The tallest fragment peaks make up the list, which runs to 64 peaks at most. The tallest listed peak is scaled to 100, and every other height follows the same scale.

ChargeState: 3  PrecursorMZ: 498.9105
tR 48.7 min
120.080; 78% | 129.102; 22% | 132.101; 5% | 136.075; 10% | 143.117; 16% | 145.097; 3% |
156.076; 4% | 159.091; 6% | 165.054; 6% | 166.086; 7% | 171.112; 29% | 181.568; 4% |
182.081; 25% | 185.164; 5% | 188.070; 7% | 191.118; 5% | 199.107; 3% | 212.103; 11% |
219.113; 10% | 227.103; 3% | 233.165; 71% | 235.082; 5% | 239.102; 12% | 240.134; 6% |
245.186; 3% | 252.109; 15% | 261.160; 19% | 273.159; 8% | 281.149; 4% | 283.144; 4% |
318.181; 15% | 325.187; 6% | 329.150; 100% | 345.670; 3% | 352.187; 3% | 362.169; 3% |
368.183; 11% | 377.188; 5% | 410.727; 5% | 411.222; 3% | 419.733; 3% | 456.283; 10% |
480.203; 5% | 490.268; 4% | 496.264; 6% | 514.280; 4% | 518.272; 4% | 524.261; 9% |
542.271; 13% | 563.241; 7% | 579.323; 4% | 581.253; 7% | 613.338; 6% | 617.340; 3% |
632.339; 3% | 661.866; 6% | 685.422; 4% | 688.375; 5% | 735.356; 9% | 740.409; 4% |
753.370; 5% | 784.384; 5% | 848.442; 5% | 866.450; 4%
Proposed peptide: NHPMTPEAVKANW
P(correct): 0.90
Next best: none found
Modifications: none | Chemical formula: C66H99N19O19S | Precursor error: +0.8 ppm | Bond coverage: 6 of 12 | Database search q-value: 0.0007 | From protein: Peroxisomal multifunctional enzyme type 2 (HSD17B4, P51659) | Position in protein: 261-273 | Species: Homo sapiens | Termini: one end was not made by the enzyme | Order not shown by the fragments: N1-H2, P3-M4, P6-E7, K10-W13
What each peak is: b2 at 252.109, b5-H2O at 563.241, b5 at 581.253, Imm-W at 159.091, b2-NH3 at 235.082, b4 at 480.203, y6 at 688.375, y4 at 518.272, y5 at 617.340

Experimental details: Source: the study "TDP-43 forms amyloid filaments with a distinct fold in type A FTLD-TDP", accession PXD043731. Origin (species): Homo sapiens. Digestion of the proteins employed chymotrypsin. MS instrument: Orbitrap Eclipse | fragmentation: HCD.